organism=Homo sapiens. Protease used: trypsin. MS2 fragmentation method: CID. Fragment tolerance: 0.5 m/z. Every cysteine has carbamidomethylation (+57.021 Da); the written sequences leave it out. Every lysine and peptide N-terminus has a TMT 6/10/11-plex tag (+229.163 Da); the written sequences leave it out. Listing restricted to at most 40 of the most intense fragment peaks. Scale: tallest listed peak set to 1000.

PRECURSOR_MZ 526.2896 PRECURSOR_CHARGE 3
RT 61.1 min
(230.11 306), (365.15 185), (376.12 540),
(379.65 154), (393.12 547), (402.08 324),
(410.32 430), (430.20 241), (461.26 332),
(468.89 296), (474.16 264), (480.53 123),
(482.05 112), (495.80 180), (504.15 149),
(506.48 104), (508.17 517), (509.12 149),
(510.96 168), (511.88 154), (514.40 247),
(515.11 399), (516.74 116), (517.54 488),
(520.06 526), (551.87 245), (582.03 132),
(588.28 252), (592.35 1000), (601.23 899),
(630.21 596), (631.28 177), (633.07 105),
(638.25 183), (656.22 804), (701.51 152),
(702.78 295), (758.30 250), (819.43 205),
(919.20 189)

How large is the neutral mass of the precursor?
The value is 1575.847 Da, the product of (m/z − 1.00728) and 3.

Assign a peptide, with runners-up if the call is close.
1) SIPEYQDINLR (99%)

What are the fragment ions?
379.65 [y_6(2+)], 402.08 [y_3], 410.32 [b_5(2+)], 430.20 [b_2], 461.26 [y_7(2+)], 474.16 [b_6(2+)], 515.11 [y_4], 516.74 [y_8-18(2+)], 520.06 [prec-18(3+)], 588.28 [b_8(2+)], 630.21 [y_5], 631.28 [y_5 iso1], 638.25 [b_4-18], 656.22 [b_4], 758.30 [y_6], 819.43 [b_5]